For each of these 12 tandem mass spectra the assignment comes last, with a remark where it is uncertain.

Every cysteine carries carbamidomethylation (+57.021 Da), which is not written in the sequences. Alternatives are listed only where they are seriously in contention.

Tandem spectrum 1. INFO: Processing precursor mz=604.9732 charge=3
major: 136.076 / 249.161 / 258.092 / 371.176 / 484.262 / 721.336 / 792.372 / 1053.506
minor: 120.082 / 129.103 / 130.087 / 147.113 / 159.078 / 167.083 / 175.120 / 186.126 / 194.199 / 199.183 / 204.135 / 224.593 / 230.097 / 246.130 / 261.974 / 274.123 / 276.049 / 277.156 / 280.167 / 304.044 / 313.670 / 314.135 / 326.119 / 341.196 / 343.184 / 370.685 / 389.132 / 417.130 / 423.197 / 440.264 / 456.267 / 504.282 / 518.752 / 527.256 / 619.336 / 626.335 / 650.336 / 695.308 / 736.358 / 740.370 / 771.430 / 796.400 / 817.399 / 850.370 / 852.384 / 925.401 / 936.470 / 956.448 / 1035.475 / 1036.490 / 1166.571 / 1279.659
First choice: LYPCIIPSENGEVHGK
Certainty: very strong
Order taken from the database: L1-Y2, P3-C4, S8-E9, G11-E12
Fragment annotation: {"371.176": "internal-PCI", "136.076": "immonium Y", "1053.506": "y10", "249.161": "a2", "258.092": "internal-PC", "484.262": "internal-PCII", "341.196": "y3", "626.335": "y6", "740.370": "y7", "527.256": "y10^2+", "230.097": "internal-PC-28", "274.123": "internal-CI", "129.103": "y1-18", "440.264": "y4", "204.135": "y2", "1166.571": "y11", "1036.490": "y10-17", "246.130": "internal-CI-28", "147.113": "y1", "956.448": "y9", "130.087": "y1-17", "277.156": "b2", "370.685": "y7^2+", "1279.659": "y12", "852.384": "y8-17", "186.126": "y2-18", "1035.475": "y10-18", "313.670": "y6^2+", "314.135": "internal-PSE"}

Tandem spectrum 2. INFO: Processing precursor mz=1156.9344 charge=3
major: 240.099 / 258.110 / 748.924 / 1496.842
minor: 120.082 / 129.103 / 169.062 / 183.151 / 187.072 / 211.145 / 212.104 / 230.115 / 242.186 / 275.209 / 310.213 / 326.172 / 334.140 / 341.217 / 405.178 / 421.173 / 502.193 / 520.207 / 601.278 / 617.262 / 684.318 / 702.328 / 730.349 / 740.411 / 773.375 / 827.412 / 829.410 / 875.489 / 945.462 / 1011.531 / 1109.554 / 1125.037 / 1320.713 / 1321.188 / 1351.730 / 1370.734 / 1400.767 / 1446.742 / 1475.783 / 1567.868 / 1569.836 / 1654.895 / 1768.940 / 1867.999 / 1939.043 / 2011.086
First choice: [+42.0106]-GSAFDPLVTATEDLAAVNSAPPLSNLTQEELKK
Certainty: strong
Order taken from the database: G1-S2, T9-A15, P21-L26, T27-L31
Fragment annotation: {"1496.842": "y13", "258.110": "b3", "240.099": "b3-18", "748.924": "y13^2+", "187.072": "b2", "1768.940": "y16", "405.178": "b4", "617.262": "b6", "211.145": "internal-PL", "730.349": "b7", "829.410": "b8", "1939.043": "y18", "169.062": "b2-18", "1320.713": "y25^2+", "1567.868": "y14", "310.213": "internal-PLV", "520.207": "b5", "120.082": "immonium F", "502.193": "b5-18", "334.140": "internal-AFD", "1867.999": "y17", "230.115": "a3", "421.173": "internal-SAFD", "740.411": "y13-17^2+", "1654.895": "y15", "326.172": "internal-DPL", "875.489": "y7", "183.151": "internal-PL-28", "129.103": "y1-18", "242.186": "internal-LK", "275.209": "y2"}

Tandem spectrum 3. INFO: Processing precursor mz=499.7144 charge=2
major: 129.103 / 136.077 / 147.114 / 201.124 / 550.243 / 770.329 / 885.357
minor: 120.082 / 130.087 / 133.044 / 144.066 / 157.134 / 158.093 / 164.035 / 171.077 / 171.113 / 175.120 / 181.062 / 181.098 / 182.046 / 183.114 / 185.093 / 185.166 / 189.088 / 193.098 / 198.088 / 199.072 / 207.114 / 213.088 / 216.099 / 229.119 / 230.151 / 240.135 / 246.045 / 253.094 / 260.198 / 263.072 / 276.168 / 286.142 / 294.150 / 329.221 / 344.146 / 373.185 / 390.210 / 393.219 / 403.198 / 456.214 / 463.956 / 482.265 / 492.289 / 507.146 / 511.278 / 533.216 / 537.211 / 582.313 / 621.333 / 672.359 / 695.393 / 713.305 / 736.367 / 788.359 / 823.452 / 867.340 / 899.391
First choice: DM[+15.9949]DEVVM[+15.9949]K
Certainty: strong
Order taken from the database: D1-M2
Fragment annotation: {"129.103": "y1-18", "147.114": "y1", "130.087": "y1-17", "294.150": "y2", "672.359": "y6-64", "199.072": "b2-64", "393.219": "y3", "736.367": "y6", "263.072": "b2", "492.289": "y4", "621.333": "y5", "230.151": "y2-64", "329.221": "y3-64", "507.146": "b4"}

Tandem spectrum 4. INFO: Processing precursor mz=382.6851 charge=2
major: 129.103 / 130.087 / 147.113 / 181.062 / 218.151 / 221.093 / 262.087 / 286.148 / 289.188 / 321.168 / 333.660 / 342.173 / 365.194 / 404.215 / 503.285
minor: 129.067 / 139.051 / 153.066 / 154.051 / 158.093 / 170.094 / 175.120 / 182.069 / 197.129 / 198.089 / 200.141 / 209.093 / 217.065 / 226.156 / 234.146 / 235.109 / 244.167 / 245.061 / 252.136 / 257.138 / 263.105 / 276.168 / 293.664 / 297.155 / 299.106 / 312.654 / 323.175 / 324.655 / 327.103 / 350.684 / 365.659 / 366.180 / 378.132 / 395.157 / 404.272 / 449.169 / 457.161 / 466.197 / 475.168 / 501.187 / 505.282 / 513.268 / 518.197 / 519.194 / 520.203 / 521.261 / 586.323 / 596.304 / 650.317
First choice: NM[+15.9949]VDAAK
Certainty: very strong
Order taken from the database: none
Fragment annotation: {"404.215": "y4", "129.103": "y1-18", "147.113": "y1", "503.285": "y5", "130.087": "y1-17", "289.188": "y3", "218.151": "y2", "262.087": "b2", "198.089": "b2-64", "586.323": "y6-64", "245.061": "b2-17", "650.317": "y6", "200.141": "y2-18", "350.684": "parent-64^2+", "297.155": "b3-64"}

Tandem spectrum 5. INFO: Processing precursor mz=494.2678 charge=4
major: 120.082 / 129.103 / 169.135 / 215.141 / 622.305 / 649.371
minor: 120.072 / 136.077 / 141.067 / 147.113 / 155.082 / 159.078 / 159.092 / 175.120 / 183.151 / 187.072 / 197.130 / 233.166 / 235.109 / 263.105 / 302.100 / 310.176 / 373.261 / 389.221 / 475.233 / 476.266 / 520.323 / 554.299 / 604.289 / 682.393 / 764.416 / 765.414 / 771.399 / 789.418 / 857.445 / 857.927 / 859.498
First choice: IFGEDFLNDKLKPFYK
Certainty: strong
Order taken from the database: I1-F2, G3-E4, D5-L11, P13-F14
Fragment annotation: {"120.082": "immonium F", "129.103": "y1-18", "554.299": "y4", "233.166": "a2", "857.445": "y14^2+", "310.176": "y2", "682.393": "y5", "136.077": "immonium Y", "764.416": "y12^2+", "147.113": "y1", "302.100": "internal-GED"}

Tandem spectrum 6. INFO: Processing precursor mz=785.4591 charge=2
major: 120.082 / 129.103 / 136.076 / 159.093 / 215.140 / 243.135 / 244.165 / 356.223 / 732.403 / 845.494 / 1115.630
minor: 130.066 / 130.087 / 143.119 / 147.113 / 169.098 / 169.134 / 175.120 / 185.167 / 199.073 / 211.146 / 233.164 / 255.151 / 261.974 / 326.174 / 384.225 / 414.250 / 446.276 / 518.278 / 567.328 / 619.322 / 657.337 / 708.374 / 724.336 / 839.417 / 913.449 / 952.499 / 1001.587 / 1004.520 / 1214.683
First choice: LELVNGVILTGGWAK
Certainty: very strong
Order taken from the database: L1-E2, G6-V7, G11-A14
Fragment annotation: {"243.135": "b2", "1115.630": "y11", "159.093": "immonium W", "129.103": "y1-18", "845.494": "y8", "356.223": "b3", "215.140": "a2", "732.403": "y7", "147.113": "y1", "518.278": "y5", "619.322": "y6", "1001.587": "y10", "130.087": "y1-17", "1214.683": "y12", "414.250": "y8-18^2+", "384.225": "internal-LVNG"}

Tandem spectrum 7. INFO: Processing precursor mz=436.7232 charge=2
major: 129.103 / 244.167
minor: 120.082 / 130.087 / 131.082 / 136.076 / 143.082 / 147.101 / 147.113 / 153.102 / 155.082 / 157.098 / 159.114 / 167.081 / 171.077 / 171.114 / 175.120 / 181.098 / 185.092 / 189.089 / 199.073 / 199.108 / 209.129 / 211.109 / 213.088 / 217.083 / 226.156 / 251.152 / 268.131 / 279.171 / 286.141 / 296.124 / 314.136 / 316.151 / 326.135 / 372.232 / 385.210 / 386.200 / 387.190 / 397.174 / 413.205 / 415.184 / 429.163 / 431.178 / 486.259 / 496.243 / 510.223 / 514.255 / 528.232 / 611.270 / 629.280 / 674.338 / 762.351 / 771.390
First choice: TPSEVDPK
Certainty: very strong
Order taken from the database: none
Fragment annotation: {"244.167": "y2", "129.103": "y1-18", "528.232": "internal-PSEVD", "147.113": "y1", "226.156": "y2-18", "629.280": "b6", "171.114": "a2", "199.108": "b2", "217.083": "internal-SE", "415.184": "b4", "674.338": "y6", "130.087": "y1-17", "314.136": "internal-PSE", "397.174": "b4-18", "185.092": "internal-PS", "611.270": "b6-18", "189.089": "internal-SE-28", "268.131": "b3-18", "286.141": "b3", "296.124": "internal-PSE-18", "431.178": "internal-SEVD", "514.255": "b5", "413.205": "internal-PSEV", "213.088": "internal-DP", "316.151": "internal-SEV", "486.259": "a5", "771.390": "y7", "386.200": "y7^2+", "157.098": "internal-PS-28", "167.081": "internal-PS-18", "496.243": "b5-18", "199.073": "internal-SE-18", "387.190": "a4", "181.098": "b2-18"}

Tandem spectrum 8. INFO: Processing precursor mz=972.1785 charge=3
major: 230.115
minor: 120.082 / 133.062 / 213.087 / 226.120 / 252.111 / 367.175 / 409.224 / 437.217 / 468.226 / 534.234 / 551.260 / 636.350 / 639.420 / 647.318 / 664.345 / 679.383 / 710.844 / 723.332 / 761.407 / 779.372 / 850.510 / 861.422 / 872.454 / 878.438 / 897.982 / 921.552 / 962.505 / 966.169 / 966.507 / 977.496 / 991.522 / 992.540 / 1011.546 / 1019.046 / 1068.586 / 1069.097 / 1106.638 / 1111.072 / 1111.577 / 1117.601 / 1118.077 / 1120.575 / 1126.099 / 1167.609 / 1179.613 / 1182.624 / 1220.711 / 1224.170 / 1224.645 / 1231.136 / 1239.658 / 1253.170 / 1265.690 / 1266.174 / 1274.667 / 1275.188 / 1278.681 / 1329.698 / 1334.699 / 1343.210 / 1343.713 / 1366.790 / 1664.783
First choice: ELHGKANQAPLDIKDVPNDEVIPM[+15.9949]VR
Certainty: weak
Fragment annotation: {"878.438": "b8", "437.217": "b4", "966.507": "parent-17^3+", "1019.046": "y18^2+", "409.224": "a4", "1167.609": "y10-18", "636.350": "b6", "1239.658": "y22^2+", "962.505": "b18-17^2+", "1274.667": "b12", "1231.136": "y22-17^2+", "861.422": "b8-17", "966.169": "parent-18^3+"}

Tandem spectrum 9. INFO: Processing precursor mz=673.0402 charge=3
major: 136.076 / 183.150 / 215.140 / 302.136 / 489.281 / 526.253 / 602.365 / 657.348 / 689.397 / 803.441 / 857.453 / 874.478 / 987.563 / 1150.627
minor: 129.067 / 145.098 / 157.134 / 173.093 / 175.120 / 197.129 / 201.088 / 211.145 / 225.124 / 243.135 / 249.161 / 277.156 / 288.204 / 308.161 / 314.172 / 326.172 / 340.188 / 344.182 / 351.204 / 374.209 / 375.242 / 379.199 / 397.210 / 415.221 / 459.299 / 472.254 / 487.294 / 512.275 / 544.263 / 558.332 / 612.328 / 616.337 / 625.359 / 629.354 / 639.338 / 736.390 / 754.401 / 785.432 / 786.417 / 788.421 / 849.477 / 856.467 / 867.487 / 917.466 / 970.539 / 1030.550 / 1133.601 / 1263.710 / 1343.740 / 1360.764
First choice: EITAELPIYLANSLNSLR
Certainty: very strong
Order taken from the database: E1-I2, N15-S16
Fragment annotation: {"803.441": "y7", "874.478": "y8", "136.076": "immonium Y", "215.140": "a2", "689.397": "y6", "987.563": "y9", "489.281": "y4", "1150.627": "y10", "602.365": "y5", "302.136": "internal-TAE", "857.453": "y8-17", "183.150": "internal-LP-28", "526.253": "b5-18", "657.348": "b6", "211.145": "internal-LP", "326.172": "b3-18", "374.209": "internal-PIY", "397.210": "b4-18", "544.263": "b5", "639.338": "b6-18", "786.417": "y7-17", "173.093": "internal-TA", "243.135": "b2", "1360.764": "y12", "175.120": "y1", "415.221": "b4", "867.487": "b8", "249.161": "internal-IY-28", "754.401": "b7", "487.294": "internal-LPIY", "201.088": "internal-AE", "970.539": "y9-17", "1133.601": "y10-17", "225.124": "b2-18", "277.156": "internal-IY", "145.098": "internal-TA-28", "1030.550": "b9", "856.467": "y8-18", "472.254": "y4-17", "558.332": "internal-PIYLA", "785.432": "y7-18", "314.172": "internal-AEL", "849.477": "b8-18", "736.390": "b7-18", "288.204": "y2", "1263.710": "y11", "1343.740": "y12-17", "629.354": "a6", "340.188": "internal-ELP", "344.182": "b3"}

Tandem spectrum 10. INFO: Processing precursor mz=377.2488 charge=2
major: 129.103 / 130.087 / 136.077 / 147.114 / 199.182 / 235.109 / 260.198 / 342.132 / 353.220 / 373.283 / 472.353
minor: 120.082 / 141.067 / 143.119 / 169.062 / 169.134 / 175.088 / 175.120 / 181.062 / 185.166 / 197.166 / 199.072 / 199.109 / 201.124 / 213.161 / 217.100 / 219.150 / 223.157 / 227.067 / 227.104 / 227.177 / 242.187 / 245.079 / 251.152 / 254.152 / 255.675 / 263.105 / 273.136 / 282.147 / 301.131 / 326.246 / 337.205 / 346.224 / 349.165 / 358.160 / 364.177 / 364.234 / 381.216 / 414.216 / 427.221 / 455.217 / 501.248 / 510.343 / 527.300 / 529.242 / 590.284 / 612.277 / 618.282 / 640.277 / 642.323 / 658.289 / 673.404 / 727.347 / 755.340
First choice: [-17.0265]-QGIVLLK
Certainty: very strong
Order taken from the database: Q1-G2
Fragment annotation: {"147.114": "y1", "373.283": "y3", "260.198": "y2", "130.087": "y1-17", "129.103": "y1-18", "199.182": "internal-LL-28", "472.353": "y4", "353.220": "a4", "254.152": "a3", "213.161": "internal-IV", "381.216": "b4", "185.166": "internal-IV-28", "282.147": "b3", "227.177": "internal-LL", "242.187": "y2-18", "169.062": "b2", "141.067": "a2", "326.246": "internal-IVL"}

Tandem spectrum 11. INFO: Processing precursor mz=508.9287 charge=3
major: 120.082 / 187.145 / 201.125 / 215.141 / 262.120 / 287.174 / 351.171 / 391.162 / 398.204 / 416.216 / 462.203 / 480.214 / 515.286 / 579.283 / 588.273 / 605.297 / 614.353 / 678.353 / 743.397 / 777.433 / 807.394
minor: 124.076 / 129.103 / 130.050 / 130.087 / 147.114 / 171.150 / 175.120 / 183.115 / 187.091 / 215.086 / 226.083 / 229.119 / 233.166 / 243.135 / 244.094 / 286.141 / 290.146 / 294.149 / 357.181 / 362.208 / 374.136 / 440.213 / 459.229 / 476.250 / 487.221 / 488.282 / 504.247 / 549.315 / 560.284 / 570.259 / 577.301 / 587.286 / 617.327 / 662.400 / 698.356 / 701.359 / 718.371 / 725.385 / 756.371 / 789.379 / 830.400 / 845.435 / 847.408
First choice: TLFNELEVVEGM[+15.9949]K
Certainty: very strong
Order taken from the database: T1-L2
Fragment annotation: {"187.145": "a2", "480.214": "y4", "579.283": "y5", "515.286": "y5-64", "120.082": "immonium F", "351.171": "y3", "416.216": "y4-64", "614.353": "y6-64", "605.297": "b5", "215.141": "b2", "287.174": "y3-64", "678.353": "y6", "743.397": "y7-64", "262.120": "internal-FN", "391.162": "internal-FNE", "807.394": "y7", "462.203": "y4-18", "201.125": "internal-EV-28", "588.273": "b5-17", "129.103": "y1-18", "147.114": "y1", "244.094": "internal-NE", "587.286": "b5-18", "459.229": "b4-17", "294.149": "y2", "229.119": "internal-EV", "504.247": "internal-LFNE", "290.146": "y5^2+", "130.087": "y1-17", "362.208": "b3", "476.250": "b4", "357.181": "internal-NEL", "286.141": "internal-VEG", "243.135": "internal-EL", "789.379": "y7-18", "701.359": "b6-17", "226.083": "internal-NE-18", "718.371": "b6", "830.400": "b7-17", "577.301": "a5"}

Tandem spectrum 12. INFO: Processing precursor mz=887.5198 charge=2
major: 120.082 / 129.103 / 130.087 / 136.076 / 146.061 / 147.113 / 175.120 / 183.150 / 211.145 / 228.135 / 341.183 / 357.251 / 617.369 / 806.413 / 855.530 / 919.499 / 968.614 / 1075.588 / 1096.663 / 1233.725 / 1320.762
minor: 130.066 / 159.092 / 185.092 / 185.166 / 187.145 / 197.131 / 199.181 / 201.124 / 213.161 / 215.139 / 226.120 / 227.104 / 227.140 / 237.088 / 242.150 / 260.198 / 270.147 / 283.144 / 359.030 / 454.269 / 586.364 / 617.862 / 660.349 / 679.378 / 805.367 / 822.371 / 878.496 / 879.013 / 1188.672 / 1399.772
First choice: [+42.0106]-ALNLSHQLGVLAGTPIK
Certainty: very strong
Order taken from the database: A1-L2, G9-V10, A12-T14
Fragment annotation: {"357.251": "y3", "228.135": "internal-LN", "129.103": "y1-18", "806.413": "b7", "147.113": "y1", "1075.588": "b10", "1320.762": "y13", "211.145": "internal-PI", "855.530": "y9", "968.614": "y10", "919.499": "b8", "341.183": "b3", "1096.663": "y11", "130.087": "y1-17", "183.150": "internal-PI-28", "1233.725": "y12", "617.369": "y12^2+", "879.013": "parent-17^2+", "1188.672": "b11", "1399.772": "b14-18", "227.140": "b2", "260.198": "y2", "878.496": "parent-18^2+", "586.364": "y6", "660.349": "b6-18", "185.166": "internal-VL-28", "201.124": "internal-LS", "242.150": "internal-QL", "454.269": "b4", "213.161": "internal-VL"}

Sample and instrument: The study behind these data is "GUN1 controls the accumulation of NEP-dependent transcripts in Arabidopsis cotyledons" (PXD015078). This one is from Arabidopsis thaliana. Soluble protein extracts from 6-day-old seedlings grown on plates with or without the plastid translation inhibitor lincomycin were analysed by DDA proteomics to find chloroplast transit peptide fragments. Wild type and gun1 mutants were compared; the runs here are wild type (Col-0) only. For digestion, trypsin was used. The mass spectrometer used for acquisition was Q Exactive.